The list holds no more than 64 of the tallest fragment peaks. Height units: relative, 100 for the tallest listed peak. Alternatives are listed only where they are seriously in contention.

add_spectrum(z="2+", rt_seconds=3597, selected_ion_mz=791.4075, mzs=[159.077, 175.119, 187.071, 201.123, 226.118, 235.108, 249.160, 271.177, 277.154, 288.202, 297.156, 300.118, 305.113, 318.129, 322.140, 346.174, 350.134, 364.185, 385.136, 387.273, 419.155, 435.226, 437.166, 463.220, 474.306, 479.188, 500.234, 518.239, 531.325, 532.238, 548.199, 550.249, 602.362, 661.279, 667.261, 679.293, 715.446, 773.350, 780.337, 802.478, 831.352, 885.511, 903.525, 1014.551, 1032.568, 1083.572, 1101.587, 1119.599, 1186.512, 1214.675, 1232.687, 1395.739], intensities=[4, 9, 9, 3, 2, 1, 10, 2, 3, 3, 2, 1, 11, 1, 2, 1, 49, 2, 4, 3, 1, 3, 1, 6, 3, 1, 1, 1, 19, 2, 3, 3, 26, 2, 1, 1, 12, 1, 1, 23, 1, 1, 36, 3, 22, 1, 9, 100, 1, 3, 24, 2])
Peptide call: DAYISETSIAGSVLR
Conf.: almost certain, 99%
PTMs: none | Formula: C68H112N18O25 | Error: -2.6 ppm | Explained intensity: 92% | Bond coverage: 13 of 14 | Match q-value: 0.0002 | From protein: Coagulation factor XIII B chain (F13b, Q07968) | Position in protein: 620-634 | Organism: Mus musculus | Observed mass: 1580.800 Da | Order taken from the database: D1-A2
Assignments: 159.077 [a2]; 175.119 [y1]; 187.071 [b2]; 201.123 [IS internal]; 235.108 [AY internal]; 249.160 [YI-CO internal]; 271.177 [y2-NH3]; 277.154 [YI internal]; 288.202 [y2]; 300.118 [SET-H2O internal]; 318.129 [SET internal]; 322.140 [a3]; 346.174 [YIS-H2O internal]; 350.134 [b3]; 364.185 [YIS internal]; 387.273 [y3]; 435.226 [a4]; 463.220 [b4]; 474.306 [y4]; 531.325 [y5]; 532.238 [b5-H2O]; 550.249 [b5]; 602.362 [y6]; 661.279 [b6-H2O]; 679.293 [b6]; 715.446 [y7]; 780.337 [b7]; 802.478 [y8]; 885.511 [y9-H2O]; 903.525 [y9]; 1014.551 [y10-H2O]; 1032.568 [y10]; 1101.587 [y11-H2O]; 1119.599 [y11]; 1214.675 [y12-H2O]; 1232.687 [y12]; 1395.739 [y13]

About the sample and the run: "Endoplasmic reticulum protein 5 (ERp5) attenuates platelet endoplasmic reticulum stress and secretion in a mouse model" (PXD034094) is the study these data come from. Sample source (organism): Mus musculus. Conditions of this sample: genotype: wild type; material: platelet releasate; treatment: thrombin 0.5 U/ml; time: 5 min; sex: male. Proteins were digested with trypsin. Instrument and fragmentation method: Q Exactive HF, HCD.